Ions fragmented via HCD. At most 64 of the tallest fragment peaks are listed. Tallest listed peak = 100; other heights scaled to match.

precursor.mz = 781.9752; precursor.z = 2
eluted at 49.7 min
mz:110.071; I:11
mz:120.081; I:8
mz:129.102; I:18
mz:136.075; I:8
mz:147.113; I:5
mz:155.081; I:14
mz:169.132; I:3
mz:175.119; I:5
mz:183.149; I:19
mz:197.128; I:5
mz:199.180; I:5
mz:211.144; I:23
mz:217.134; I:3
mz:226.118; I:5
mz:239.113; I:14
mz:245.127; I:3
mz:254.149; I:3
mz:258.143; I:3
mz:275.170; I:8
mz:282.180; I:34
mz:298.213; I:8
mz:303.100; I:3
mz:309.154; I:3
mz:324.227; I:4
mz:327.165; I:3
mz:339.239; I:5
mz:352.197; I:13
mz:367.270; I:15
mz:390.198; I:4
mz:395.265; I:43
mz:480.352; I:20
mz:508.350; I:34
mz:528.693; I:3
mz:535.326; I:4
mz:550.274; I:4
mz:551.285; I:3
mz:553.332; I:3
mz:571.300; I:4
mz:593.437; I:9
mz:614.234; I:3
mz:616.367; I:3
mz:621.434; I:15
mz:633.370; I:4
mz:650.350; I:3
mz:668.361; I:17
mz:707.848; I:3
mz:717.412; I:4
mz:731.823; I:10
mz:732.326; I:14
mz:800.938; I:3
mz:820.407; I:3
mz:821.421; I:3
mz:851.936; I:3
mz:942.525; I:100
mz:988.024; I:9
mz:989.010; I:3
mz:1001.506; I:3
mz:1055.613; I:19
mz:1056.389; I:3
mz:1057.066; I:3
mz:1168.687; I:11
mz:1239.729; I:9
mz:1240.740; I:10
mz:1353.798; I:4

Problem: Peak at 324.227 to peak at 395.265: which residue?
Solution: The difference is 71.038, which corresponds to alanine (A), residue mass 71.037.

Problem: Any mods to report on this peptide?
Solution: The answer is no.

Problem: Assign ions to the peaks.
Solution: 147.113: y1, 275.170: y2, 390.198: y3, 616.367: y5, 717.412: y6, 942.525: y8, 1055.613: y9, 1168.687: y10, 1239.729: y11, 211.144: b2, 324.227: b3, 395.265: b4, 508.350: b5, 621.434: b6, 129.102: y1-H2O, 258.143: y2-NH3, 183.149: a2, 367.270: a4, 480.352: a5, 593.437: a6, 226.118: int. PQ, 282.180: int. PLA, 298.213: int. LAL, 309.154: int. PQT-H2O, 327.165: int. PQT, 553.332: int. PQTLL, 668.361: int. PQTLLD, 1240.740: y11 isotope

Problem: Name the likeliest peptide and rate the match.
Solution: LPLALLPQTLLDQK
Confidence in the match: near certain, 99%

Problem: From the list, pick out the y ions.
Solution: y1, y2, y3, y5, y6, y8, y9, y10 and y11.